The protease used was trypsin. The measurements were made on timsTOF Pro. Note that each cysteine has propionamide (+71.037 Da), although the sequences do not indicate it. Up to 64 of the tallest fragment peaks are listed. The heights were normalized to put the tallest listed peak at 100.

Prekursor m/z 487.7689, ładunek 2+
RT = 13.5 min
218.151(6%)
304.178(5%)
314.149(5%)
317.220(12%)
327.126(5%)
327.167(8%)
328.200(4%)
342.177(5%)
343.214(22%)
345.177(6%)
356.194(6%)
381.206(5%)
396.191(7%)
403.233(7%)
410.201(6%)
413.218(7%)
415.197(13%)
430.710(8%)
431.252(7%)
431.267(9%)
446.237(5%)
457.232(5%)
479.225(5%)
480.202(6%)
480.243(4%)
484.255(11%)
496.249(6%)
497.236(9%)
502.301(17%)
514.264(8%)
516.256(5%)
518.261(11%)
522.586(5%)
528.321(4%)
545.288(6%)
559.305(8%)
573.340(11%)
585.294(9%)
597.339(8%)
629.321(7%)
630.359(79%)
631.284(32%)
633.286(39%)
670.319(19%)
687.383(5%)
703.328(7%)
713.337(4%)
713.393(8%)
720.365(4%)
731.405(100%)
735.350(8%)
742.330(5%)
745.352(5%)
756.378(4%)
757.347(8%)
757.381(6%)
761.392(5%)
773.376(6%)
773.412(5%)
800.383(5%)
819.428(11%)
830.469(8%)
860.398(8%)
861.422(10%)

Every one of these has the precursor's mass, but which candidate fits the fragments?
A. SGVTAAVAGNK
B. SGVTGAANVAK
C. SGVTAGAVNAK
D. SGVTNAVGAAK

B, SGVTGAANVAK.

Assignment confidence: secure, 99%
Annotated peaks: 218.15 (y2); 314.15 (internal GAAN); 317.22 (y3); 327.17 (b4-H2O); 345.18 (b4); 356.19 (internal AANV); 431.27 (y4); 502.30 (y5); 573.34 (y6); 630.36 (y7); 713.39 (y8-H2O); 731.41 (y8); 757.38 (b9); 830.47 (y9)